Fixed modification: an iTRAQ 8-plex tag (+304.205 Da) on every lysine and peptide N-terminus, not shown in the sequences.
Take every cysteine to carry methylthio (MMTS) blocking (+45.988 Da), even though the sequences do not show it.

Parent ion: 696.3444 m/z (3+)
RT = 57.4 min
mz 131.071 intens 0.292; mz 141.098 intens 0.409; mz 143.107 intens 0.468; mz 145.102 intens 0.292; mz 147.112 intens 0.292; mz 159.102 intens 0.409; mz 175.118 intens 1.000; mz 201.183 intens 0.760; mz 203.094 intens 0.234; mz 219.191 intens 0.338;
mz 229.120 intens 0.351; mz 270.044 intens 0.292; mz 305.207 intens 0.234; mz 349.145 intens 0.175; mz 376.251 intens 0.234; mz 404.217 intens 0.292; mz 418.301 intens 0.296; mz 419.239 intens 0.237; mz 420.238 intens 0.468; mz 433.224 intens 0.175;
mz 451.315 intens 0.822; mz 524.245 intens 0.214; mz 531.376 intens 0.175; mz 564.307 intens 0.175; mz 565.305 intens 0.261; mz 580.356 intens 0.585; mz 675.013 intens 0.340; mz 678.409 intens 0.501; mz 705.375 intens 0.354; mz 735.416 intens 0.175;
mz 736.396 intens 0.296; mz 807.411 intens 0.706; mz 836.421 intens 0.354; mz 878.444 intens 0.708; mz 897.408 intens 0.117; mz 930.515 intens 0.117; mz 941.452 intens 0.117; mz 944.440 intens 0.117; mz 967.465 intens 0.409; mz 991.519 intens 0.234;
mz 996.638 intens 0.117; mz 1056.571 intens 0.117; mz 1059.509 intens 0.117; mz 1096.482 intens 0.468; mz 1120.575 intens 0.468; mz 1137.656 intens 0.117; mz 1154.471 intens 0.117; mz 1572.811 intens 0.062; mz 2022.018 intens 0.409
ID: DTSGAAALEMMSQAMIR - 0.99
Modified residues: only the fixed ones
Error: -2.4 ppm
Backbone bonds with an ion: 9 of 16
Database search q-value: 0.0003
Protein: RNA polymerase II-associated factor 1 homolog (PAF1, Q8N7H5)
Location: 231-247
Protein's organism: Homo sapiens
Explained peaks:
  175.118 y1
  419.239 y3
  420.238 b1
  705.375 y6
  807.411 b6
  836.421 y7
  878.444 b7
  967.465 y8
  991.519 b8
  1096.482 y9
  1120.575 b9

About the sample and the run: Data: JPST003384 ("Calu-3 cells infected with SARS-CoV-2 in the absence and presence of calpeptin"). The sample was sourced from Homo sapiens. Recorded for this sample: strain: Calu-3; material: cells. The proteins had been digested by trypsin. Instrument = TripleTOF 5600.